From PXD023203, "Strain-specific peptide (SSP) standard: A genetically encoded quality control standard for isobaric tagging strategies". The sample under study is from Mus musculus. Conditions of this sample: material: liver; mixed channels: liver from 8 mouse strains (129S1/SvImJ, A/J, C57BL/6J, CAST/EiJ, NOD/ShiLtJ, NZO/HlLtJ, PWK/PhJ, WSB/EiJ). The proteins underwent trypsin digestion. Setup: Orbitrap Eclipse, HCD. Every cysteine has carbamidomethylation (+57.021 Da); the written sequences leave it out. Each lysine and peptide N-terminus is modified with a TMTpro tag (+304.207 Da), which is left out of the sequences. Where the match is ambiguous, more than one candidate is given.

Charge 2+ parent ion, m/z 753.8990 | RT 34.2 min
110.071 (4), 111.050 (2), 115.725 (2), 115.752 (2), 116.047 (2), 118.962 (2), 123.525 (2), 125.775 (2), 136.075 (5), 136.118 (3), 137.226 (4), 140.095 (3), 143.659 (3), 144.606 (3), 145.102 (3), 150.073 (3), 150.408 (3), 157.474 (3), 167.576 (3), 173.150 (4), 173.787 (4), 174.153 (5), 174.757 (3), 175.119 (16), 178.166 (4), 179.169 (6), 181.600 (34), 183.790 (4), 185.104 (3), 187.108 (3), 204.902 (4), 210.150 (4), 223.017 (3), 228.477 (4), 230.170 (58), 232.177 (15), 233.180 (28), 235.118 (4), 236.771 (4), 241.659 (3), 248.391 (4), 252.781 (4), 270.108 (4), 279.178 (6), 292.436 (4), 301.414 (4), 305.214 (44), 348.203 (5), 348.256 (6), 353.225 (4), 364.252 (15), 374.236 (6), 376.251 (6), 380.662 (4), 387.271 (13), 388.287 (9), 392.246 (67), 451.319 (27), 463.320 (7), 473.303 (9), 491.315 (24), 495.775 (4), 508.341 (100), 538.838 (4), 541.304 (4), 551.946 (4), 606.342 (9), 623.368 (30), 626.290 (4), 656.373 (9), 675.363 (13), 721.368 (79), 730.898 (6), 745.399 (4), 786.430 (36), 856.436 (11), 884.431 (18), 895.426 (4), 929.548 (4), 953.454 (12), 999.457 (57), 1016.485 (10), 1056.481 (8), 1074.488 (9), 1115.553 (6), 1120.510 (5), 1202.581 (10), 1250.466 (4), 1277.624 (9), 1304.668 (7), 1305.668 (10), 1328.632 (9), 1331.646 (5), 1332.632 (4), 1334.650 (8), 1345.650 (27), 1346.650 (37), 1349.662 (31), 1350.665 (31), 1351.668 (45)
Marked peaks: y1 +K at 451.319, y2 +G at 508.341, y3 +D at 623.368, y4 +Y at 786.430, y6 +S[Formyl]D at 1016.485, y7 +V at 1115.553, b1 +S at 392.246, b2 +V at 491.315, b3 +S[Formyl] at 606.342, b4 +D at 721.368, b5 +Y at 884.431, b6 +D at 999.457, b7 +G at 1056.481, b2-H2O at 473.303, a1 at 364.252, a2 at 463.320, a5 at 856.436, immonium Y at 136.075, tag ion at 305.214
Ranked matches: {"SVS[Formyl]DYDGK": 0.90}
Explained intensity: 46% | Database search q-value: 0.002 | Precursor neutral mass: 1505.783 Da | Residues whose order the peaks leave open: none